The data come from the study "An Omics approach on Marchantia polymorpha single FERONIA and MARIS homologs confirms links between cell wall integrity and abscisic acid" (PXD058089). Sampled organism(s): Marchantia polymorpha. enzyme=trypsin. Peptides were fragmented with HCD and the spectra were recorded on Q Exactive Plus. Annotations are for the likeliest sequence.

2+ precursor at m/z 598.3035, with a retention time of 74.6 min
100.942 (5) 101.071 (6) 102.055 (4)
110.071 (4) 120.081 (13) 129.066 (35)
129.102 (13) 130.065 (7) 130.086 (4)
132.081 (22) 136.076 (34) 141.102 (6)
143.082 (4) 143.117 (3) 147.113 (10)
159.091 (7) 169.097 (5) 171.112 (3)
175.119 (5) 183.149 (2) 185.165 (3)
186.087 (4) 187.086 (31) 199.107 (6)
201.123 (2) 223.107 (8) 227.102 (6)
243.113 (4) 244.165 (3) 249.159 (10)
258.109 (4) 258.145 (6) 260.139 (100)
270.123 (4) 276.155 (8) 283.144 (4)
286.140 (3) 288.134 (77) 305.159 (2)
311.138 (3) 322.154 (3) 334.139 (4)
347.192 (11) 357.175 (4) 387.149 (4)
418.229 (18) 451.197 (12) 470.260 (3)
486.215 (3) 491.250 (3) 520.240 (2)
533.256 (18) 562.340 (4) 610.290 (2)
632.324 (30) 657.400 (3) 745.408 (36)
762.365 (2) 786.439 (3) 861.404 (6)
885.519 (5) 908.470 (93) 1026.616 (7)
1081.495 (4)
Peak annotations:
mz,ion
147.113,y(1)+
276.155,y(2)+
347.192,y(3)+
418.229,y(4)+
533.256,y(5)+
632.324,y(6)+
745.408,y(7)+
908.470,y(8)+
288.134,b(2)+
451.197,b(3)+
129.102,y(1)-H2O+
130.086,y(1)-NH3+
258.145,y(2)-H2O+
270.123,b(2)-H2O+
260.139,a(2)+
143.082,internal AA
258.109,internal DAA
286.140,internal VDA
357.175,internal VDAA
387.149,internal DAAE
491.250,internal YIVD
102.055,E immonium
136.076,Y immonium
159.091,W immonium
Likeliest peptide: TWYIVDAAEK
ID confidence: high
Modified residues: none | Chemical formula: C56H82N12O17 | Precursor error: +0.3 ppm | Intensity explained: 67% | Bonds covered: 8 of 9 | Precursor neutral mass: 1194.592 Da | Residues whose order the peaks leave open: T1-W2